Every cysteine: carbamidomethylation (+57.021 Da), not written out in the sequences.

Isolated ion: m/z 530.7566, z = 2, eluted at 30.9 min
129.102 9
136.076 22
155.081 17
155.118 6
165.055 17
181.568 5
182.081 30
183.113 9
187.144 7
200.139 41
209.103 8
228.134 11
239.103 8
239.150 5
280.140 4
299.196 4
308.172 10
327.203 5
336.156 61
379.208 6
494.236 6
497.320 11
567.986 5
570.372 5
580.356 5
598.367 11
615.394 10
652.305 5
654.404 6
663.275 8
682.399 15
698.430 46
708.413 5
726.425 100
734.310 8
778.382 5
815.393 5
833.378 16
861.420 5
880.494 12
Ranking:
1. NLVAHADGTY, 99%
PTMs: none | Elemental formula: C46H69N13O16 | Backbone bonds with an ion: 5 of 9 | Protein: Synapsin-2 (SYN2, Q92777) | Protein positions: 152-161 | Neutral mass: 1059.499 Da
Identified fragments: {"200.139": "a2", "182.081": "y1", "136.076": "imm(Y)", "833.378": "y8", "228.134": "b2", "308.172": "internal-VAH", "734.310": "y7", "663.275": "y6", "379.208": "internal-VAHA", "861.420": "b9-H2O", "778.382": "b8", "327.203": "b3", "280.140": "internal-AHA"}

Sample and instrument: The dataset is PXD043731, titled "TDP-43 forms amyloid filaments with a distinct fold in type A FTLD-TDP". Organism(s): Homo sapiens. Protease: chymotrypsin. Spectra were recorded on Orbitrap Eclipse using HCD fragmentation.